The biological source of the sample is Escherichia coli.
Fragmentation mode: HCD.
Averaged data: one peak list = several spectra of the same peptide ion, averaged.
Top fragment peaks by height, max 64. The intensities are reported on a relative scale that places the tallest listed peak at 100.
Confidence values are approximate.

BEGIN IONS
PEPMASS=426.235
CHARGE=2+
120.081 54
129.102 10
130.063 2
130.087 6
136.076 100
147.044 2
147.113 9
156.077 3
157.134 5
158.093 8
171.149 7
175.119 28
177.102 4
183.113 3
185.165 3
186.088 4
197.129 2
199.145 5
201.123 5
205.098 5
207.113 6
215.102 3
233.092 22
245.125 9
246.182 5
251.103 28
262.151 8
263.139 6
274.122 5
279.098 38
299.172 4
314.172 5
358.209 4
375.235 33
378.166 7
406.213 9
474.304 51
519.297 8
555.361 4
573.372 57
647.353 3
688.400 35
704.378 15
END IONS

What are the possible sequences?
YDVVISR
Confidence: 99%

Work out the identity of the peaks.
175.12 [y1], 262.15 [y2], 375.24 [y3], 474.30 [y4], 573.37 [y5], 688.40 [y6], 279.10 [b2], 378.17 [b3], 158.09 [y1-NH3], 245.13 [y2-NH3], 358.21 [y3-NH3], 555.36 [y5-H2O], 251.10 [a2], 171.15 [internal-VV-CO], 183.11 [internal-IS-H2O], 199.15 [internal-VV], 201.12 [internal-IS], 215.10 [internal-DV], 314.17 [internal-DVV], 136.08 [Imm-Y]

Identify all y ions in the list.
y1, y2, y3, y4, y5 and y6.

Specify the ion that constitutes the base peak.
m/z 136.076 is labelled Imm-Y, which refers to the immonium ion of tyrosine.